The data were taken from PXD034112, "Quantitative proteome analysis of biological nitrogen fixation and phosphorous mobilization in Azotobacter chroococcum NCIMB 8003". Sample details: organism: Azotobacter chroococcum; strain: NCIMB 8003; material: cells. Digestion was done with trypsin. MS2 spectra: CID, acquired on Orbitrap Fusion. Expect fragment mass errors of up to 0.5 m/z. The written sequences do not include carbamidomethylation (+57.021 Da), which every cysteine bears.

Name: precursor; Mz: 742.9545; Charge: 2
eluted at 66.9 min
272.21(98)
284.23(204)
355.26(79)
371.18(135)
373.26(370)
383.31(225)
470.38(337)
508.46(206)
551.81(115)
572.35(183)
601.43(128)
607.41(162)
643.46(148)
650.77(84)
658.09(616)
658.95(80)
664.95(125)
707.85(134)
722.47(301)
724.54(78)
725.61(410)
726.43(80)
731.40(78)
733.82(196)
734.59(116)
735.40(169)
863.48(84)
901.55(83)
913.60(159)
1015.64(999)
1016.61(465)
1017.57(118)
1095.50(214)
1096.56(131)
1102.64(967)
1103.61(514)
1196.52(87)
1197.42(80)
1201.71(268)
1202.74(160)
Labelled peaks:
284.23  b3
355.26  a4
383.31  b4
470.38  b5
508.46  y10²⁺
551.81  y11²⁺
572.35  y6
601.43  y12²⁺
643.46  y7
658.09  y13²⁺
733.82  p-H2O²⁺
901.55  y9-NH3
913.60  b9
1015.64  y10
1016.61  y10 13C
1102.64  y11
1103.61  y11 13C
1201.71  y12
1202.74  y12 13C
Proposed peptide: AVIVSPQFAGLGVVK
Confidence: 99%
Lower-ranked matches: n/a
Mods: none
Calculated monoisotopic mass: 1483.8762 Da
Mass error: +12.2 ppm
Explained intensity: 66%
Bonds covered: 6 of 14
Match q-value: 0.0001
Stretches of unproven order: A1-V2, P6-F8, G10-K15